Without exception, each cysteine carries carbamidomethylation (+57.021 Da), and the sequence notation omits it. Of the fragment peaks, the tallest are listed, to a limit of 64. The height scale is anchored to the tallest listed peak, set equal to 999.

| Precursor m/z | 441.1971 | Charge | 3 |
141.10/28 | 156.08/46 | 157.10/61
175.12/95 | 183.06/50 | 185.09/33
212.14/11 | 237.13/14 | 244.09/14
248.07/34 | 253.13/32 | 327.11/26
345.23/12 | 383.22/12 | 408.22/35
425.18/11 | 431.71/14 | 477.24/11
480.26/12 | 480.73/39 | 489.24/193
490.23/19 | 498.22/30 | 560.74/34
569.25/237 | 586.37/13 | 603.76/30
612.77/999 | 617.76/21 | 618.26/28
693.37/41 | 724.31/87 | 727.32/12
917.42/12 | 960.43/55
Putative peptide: PSCPRPECYR [0.99]
Bonds covered: 6 of 9
Measured neutral mass: 1320.569 Da
Fragment annotation: 175.12 y1; 498.22 y3; 724.31 y5; 489.24 y7^2; 569.25 y8^2; 612.77 y9^2; 185.09 b2; 960.43 y7-NH3; 480.73 y7-NH3^2; 560.74 y8-NH3^2; 603.76 y9-H2O^2; 327.11 b3-H2O; 157.10 a2; 248.07 int(SC); 480.26 int(PRPE)

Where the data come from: Organism: Homo sapiens. Conditions of this sample: run type: fraction series; strain: Jurkat; material: cell lysate; extract: ubiquitinated peptides (COFRADIC enrichment); method: Q Exactive. Spectra were acquired by HCD fragmentation.